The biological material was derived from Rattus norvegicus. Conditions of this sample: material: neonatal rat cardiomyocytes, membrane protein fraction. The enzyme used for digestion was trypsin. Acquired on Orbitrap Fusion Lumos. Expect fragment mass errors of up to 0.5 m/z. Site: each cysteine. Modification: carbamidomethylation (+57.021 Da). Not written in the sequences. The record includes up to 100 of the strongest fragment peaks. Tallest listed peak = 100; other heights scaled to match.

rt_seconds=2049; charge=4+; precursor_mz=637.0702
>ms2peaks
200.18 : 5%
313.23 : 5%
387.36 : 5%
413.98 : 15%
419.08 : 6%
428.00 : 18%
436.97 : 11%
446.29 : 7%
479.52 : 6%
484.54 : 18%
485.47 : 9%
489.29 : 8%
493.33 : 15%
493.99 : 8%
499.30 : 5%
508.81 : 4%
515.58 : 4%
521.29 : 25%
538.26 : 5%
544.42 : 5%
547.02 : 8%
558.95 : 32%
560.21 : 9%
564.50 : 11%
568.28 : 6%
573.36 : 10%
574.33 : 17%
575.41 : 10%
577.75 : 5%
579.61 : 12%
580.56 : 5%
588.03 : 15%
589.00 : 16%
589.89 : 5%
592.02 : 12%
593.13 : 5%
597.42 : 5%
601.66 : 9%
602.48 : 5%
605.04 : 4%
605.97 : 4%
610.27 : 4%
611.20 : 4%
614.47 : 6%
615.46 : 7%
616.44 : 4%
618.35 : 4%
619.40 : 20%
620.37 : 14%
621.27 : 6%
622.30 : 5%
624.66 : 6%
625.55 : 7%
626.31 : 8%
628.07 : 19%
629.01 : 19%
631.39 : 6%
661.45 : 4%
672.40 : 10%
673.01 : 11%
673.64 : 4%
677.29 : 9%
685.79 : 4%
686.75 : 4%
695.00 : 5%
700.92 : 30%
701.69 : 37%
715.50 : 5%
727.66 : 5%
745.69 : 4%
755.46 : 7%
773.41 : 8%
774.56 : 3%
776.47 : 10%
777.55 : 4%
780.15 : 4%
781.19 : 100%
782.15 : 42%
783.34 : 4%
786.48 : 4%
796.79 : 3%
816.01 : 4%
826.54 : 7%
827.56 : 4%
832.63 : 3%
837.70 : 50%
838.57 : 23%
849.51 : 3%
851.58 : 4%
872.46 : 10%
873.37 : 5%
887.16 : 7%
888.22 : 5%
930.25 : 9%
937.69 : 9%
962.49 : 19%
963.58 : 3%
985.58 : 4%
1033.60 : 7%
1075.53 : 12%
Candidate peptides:
1. SAKEQGATVLCGGEPYAPEDPKLK (confidence 90%)
Modifications: only the fixed ones; Monoisotopic mass: 2544.2530 Da; Backbone bonds with an ion: 9 of 23; Organism: Rattus norvegicus; Measured neutral mass: 2544.252 Da; Order not shown by the fragments: S1-Q5, G6-A7, G13-E14, P15-A17, P18-K24
Fragment ions:
y7+	826.54
y7++	413.98
y10++	579.61
y13++	700.92
y14++	781.19
y14+++	521.29
y15++	837.70
y15+++	558.95
y17++	937.69
b5+	544.42
b8+	773.41
b9+	872.46
b9++	436.97
b10+	985.58
b10++	493.33
b12++	601.66
b11++ or a6+	573.36
b7+ or y12++	672.40
b8+ isotope	774.56
y7+ isotope	827.56
b9+ isotope	873.37